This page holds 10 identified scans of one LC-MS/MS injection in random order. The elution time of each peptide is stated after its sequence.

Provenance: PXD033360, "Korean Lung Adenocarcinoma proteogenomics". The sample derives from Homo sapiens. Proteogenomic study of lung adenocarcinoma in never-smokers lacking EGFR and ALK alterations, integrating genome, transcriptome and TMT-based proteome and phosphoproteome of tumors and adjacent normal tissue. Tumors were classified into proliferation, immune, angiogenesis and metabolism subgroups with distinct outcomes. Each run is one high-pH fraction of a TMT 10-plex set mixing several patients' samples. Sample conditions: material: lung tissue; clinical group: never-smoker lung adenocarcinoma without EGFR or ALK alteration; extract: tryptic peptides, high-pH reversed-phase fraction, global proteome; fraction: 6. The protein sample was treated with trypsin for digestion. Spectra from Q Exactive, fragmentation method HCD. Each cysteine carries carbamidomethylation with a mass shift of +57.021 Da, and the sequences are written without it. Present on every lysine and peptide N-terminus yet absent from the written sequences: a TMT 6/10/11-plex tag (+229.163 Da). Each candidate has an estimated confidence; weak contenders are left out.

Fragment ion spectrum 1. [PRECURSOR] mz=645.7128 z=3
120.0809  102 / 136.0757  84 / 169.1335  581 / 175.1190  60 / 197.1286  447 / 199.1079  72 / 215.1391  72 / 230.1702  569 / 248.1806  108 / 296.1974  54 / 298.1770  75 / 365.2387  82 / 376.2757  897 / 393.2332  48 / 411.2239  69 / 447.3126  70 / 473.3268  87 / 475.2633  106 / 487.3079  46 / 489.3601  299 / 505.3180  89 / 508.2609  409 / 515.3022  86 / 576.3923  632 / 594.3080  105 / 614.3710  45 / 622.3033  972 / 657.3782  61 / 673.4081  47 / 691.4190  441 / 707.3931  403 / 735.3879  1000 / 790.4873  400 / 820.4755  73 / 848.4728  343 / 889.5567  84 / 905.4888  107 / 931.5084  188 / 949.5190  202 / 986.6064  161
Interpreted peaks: {"imm(Y)": 136.0757, "internal PV-CO": 169.1335, "internal PV": 197.1286, "internal TP": 199.1079, "internal IT": 215.1391, "intact tag": 230.1702, "internal PVV": 296.1974, "internal TPV": 298.1770, "a1": 365.2387, "y1": 376.2757, "b1": 393.2332, "internal PVVD": 411.2239, "y2": 489.3601, "b2": 508.2609, "y3": 576.3923, "a3": 594.3080, "b3": 622.3033, "y4-H2O": 673.4081, "y4": 691.4190, "a4": 707.3931, "b4": 735.3879, "y5": 790.4873, "a5": 820.4755, "b5": 848.4728, "y6": 889.5567, "b6-H2O": 931.5084, "b6": 949.5190, "y7": 986.6064}
Candidate sequences: {"YDNLITPVVDSLK": "99%"}
Recorded at 167.8 min

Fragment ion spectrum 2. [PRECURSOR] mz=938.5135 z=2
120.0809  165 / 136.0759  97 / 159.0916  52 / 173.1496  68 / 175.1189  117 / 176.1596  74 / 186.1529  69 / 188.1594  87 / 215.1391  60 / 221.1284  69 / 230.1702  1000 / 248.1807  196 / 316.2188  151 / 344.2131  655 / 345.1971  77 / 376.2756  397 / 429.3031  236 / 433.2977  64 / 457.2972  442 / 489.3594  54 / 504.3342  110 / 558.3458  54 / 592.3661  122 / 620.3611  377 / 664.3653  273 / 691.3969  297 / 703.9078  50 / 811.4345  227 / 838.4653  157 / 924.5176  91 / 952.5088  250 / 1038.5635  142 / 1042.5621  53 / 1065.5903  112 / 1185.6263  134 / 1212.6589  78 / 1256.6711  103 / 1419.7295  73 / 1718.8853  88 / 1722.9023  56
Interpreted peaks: {"imm(F)": 120.0809, "imm(Y)": 136.0759, "intact tag": 230.1702, "a1": 316.2188, "b1": 344.2131, "y1": 376.2756, "a2": 429.3031, "b2": 457.2972, "y2": 504.3342, "a3": 592.3661, "b3": 620.3611, "y3": 664.3653, "b4": 691.3969, "y4": 811.4345, "b5": 838.4653, "y5": 924.5176, "b6": 952.5088, "y6": 1038.5635, "b7": 1065.5903, "y7": 1185.6263, "b8": 1212.6589, "y8": 1256.6711, "y9": 1419.7295}
Candidate sequences: {"NLYAFNLFCQK": "99%"}
Recorded at 166.3 min

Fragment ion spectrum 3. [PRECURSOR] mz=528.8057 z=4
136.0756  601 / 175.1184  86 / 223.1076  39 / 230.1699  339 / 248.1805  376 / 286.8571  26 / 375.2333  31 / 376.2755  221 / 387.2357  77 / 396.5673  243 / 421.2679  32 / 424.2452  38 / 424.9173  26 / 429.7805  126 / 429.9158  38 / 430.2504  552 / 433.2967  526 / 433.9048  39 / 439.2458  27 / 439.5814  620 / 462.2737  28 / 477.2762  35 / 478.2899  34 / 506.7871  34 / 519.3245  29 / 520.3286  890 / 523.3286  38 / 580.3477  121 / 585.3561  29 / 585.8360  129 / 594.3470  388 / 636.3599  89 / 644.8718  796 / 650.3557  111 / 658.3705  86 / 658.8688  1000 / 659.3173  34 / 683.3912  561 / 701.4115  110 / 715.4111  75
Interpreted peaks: {"imm(Y)": 136.0756, "intact tag": 230.1699, "b3 3+": 286.8571, "y1": 376.2755, "b6 3+": 396.5673, "b3-NH3 2+": 421.2679, "b3 2+": 429.7805, "y2": 433.2967, "b7 3+": 439.5814, "b8 3+": 477.2762, "b4-NH3 2+": 478.2899, "y3": 520.3286, "b6-NH3 2+": 585.8360, "b6 2+": 594.3470, "b7-NH3 2+": 650.3557, "b7 2+": 658.8688, "y4": 683.3912, "b8 2+": 715.4111}
Candidate sequences: {"KRDNTNEIYSGK": "99%"}
Recorded at 80.4 min

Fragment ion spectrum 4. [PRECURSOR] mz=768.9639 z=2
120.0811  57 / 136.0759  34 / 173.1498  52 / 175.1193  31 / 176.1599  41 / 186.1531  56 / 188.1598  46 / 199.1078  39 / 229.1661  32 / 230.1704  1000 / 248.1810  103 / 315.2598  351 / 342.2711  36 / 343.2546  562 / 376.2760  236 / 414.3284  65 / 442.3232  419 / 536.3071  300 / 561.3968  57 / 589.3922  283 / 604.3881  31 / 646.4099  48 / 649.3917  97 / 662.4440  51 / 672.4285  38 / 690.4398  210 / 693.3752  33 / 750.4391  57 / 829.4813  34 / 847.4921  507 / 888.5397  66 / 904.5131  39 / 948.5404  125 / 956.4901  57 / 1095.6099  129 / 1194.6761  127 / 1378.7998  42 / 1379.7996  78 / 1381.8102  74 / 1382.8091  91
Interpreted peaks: {"imm(F)": 120.0811, "internal TP": 199.1078, "intact tag": 230.1704, "a1": 315.2598, "b1": 343.2546, "y1": 376.2760, "a2": 414.3284, "b2": 442.3232, "y2": 536.3071, "a3": 561.3968, "b3": 589.3922, "y3": 649.3917, "a4": 662.4440, "b4-H2O": 672.4285, "b4": 690.4398, "y4": 750.4391, "y5-H2O": 829.4813, "y5": 847.4921, "b6": 888.5397, "y6": 948.5404, "y7": 1095.6099, "y8": 1194.6761}
Candidate sequences: {"IVFTPTICK": "99%"}
Recorded at 151.1 min

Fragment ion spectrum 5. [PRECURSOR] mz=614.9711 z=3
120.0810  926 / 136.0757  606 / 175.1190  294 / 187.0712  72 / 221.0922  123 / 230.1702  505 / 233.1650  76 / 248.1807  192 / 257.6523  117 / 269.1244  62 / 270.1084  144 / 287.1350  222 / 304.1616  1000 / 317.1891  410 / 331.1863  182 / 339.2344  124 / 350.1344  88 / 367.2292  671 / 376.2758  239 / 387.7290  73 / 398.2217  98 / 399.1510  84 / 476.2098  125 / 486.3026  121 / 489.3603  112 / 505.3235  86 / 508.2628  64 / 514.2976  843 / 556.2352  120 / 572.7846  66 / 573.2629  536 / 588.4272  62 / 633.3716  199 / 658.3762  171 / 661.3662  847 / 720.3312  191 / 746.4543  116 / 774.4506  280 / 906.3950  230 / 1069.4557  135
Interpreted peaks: {"imm(F)": 120.0810, "imm(Y)": 136.0757, "y1": 175.1190, "internal GE": 187.0712, "internal YG": 221.0922, "intact tag": 230.1702, "b2 2+": 257.6523, "internal PGD": 270.1084, "y5 2+": 287.1350, "y2": 304.1616, "b3 2+": 331.1863, "a1": 339.2344, "internal YGE": 350.1344, "b1": 367.2292, "b4 2+": 387.7290, "internal PGDE": 399.1510, "y4": 476.2098, "a2": 486.3026, "b2": 514.2976, "y5-NH3": 556.2352, "y5": 573.2629, "a3": 633.3716, "b3": 661.3662, "y6": 720.3312, "a4": 746.4543, "b4": 774.4506, "y8": 906.3950, "y9": 1069.4557}
Candidate sequences: {"HFFLYGEFPGDER": "99%"}
Recorded at 147.1 min

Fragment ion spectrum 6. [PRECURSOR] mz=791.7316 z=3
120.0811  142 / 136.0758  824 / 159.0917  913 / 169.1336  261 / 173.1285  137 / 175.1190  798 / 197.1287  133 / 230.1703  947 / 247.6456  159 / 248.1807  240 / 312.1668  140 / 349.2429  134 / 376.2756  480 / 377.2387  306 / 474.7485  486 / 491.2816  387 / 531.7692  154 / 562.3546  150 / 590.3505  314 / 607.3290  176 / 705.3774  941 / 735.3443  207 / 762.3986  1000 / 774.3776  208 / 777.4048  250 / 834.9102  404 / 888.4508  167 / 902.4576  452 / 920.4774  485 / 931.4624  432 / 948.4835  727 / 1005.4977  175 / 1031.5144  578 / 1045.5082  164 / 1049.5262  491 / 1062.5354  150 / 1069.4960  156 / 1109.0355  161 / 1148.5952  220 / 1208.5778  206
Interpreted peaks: {"imm(F)": 120.0811, "imm(Y)": 136.0758, "imm(W)": 159.0917, "internal PV-CO": 169.1336, "y1": 175.1190, "internal PV": 197.1287, "intact tag": 230.1703, "y3 2+": 247.6456, "y4 2+": 312.1668, "a1": 349.2429, "b1": 377.2387, "y7 2+": 474.7485, "b2": 491.2816, "y8 2+": 531.7692, "a3": 562.3546, "b3": 590.3505, "b4": 705.3774, "y5-NH3": 735.3443, "b5": 762.3986, "internal PVEEYR": 774.3776, "y13 2+": 834.9102, "a6": 920.4774, "b6": 948.4835, "b7-H2O": 1031.5144, "y8-NH3": 1045.5082, "b7": 1049.5262, "y8": 1062.5354, "b8": 1148.5952, "y9-NH3": 1208.5778}
Candidate sequences: {"FNVDGWTVYNPVEEYRR": "99%"}
Recorded at 157.3 min

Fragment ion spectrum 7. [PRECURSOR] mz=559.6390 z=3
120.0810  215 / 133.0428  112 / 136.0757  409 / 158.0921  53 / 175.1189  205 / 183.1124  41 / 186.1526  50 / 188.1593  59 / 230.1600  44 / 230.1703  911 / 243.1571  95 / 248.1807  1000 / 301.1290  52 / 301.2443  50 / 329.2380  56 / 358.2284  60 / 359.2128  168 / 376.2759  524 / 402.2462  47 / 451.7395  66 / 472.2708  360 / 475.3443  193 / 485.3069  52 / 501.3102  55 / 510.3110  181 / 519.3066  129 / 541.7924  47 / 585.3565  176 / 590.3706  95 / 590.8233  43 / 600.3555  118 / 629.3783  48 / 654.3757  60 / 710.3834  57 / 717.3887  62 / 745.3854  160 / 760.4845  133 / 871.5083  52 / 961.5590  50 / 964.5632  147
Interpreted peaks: {"imm(C(cam))": 133.0428, "intact tag": 230.1703, "b1": 358.2284, "y1": 376.2759, "b2": 472.2708, "y2": 475.3443, "b3": 585.3565, "y3": 590.3706, "a4": 717.3887, "b4": 745.3854}
Candidate sequences: {"QNLCVNEDVK": "99%"}
Recorded at 107.8 min

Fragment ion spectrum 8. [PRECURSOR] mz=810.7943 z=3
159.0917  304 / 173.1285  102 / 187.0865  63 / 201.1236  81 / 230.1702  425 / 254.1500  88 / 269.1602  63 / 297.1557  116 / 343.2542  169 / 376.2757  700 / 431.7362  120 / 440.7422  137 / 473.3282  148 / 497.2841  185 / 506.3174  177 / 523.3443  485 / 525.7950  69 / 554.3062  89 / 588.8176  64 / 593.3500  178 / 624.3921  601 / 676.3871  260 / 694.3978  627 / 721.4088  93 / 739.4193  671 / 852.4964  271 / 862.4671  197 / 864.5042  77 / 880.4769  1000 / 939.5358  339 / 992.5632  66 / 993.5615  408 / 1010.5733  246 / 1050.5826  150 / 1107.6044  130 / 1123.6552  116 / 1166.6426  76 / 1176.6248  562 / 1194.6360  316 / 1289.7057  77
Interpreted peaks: {"imm(W)": 159.0917, "internal SI-CO": 173.1285, "internal SI": 201.1236, "intact tag": 230.1702, "b1": 343.2542, "y1": 376.2757, "b2": 506.3174, "y2": 523.3443, "b3": 593.3500, "y3": 624.3921, "b4-H2O": 676.3871, "b4": 694.3978, "y4-H2O": 721.4088, "y4": 739.4193, "y5": 852.4964, "b5-H2O": 862.4671, "b5": 880.4769, "y6": 939.5358, "y7-H2O": 992.5632, "b6": 993.5615, "y7": 1010.5733, "b7": 1050.5826, "b8": 1107.6044, "y8": 1123.6552, "a9": 1166.6426, "b9-H2O": 1176.6248, "b9": 1194.6360, "b10-H2O": 1289.7057}
Candidate sequences: {"LYSTWIGGSILASLDTFK": "99%"}
Recorded at 180.1 min

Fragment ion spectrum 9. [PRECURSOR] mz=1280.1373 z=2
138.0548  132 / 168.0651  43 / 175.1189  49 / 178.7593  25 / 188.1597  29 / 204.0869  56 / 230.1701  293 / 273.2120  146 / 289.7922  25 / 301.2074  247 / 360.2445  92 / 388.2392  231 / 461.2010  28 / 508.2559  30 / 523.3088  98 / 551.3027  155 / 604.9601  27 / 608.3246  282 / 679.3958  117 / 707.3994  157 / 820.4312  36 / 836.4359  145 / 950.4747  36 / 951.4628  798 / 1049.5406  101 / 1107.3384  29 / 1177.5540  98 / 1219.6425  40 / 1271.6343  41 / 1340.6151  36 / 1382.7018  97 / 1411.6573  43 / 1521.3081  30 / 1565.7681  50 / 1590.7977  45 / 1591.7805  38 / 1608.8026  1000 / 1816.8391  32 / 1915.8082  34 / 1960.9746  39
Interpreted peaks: {"y1": 175.1189, "intact tag": 230.1701, "a1": 273.2120, "b1": 301.2074, "a2": 360.2445, "b2": 388.2392, "internal PEYA": 461.2010, "y4": 508.2559, "a3": 523.3088, "b3": 551.3027, "b4": 608.3246, "a5": 679.3958, "b5": 707.3994, "y7": 820.4312, "b6": 836.4359, "b7": 951.4628, "y9": 1049.5406, "b9": 1177.5540, "y11": 1219.6425, "b10": 1340.6151, "y12": 1382.7018, "b11": 1411.6573, "y14-H2O": 1590.7977, "y14-NH3": 1591.7805, "y14": 1608.8026}
Candidate sequences: {"ASYGVEDPEYAVTQLAQTTMR": "99%"}
Recorded at 164.5 min

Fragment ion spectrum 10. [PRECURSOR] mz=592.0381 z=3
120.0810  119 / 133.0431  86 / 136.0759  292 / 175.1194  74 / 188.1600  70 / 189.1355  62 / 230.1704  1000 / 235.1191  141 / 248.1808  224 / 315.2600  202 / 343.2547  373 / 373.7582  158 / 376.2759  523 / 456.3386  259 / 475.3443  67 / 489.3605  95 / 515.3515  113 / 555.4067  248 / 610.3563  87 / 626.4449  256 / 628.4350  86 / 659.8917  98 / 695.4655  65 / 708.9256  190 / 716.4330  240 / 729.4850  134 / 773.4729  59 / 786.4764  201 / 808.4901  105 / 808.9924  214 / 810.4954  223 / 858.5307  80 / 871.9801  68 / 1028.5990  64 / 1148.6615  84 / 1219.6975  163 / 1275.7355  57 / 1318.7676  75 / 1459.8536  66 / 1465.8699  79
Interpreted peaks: {"imm(C(cam))": 133.0431, "intact tag": 230.1704, "a1": 315.2600, "b1": 343.2547, "y4 2+": 373.7582, "y1": 376.2759, "b2": 456.3386, "y2-NH3": 515.3515, "b3": 555.4067, "y8 2+": 610.3563, "b4": 626.4449, "y3-NH3": 628.4350, "y9 2+": 659.8917, "y10 2+": 716.4330, "y4-NH3": 729.4850, "b5": 786.4764, "y5-NH3": 858.5307, "b7": 1028.5990, "y7": 1148.6615, "y8": 1219.6975, "y9": 1318.7676}
Candidate sequences: {"IIVACIETLRK": "99%"}
Recorded at 146.2 min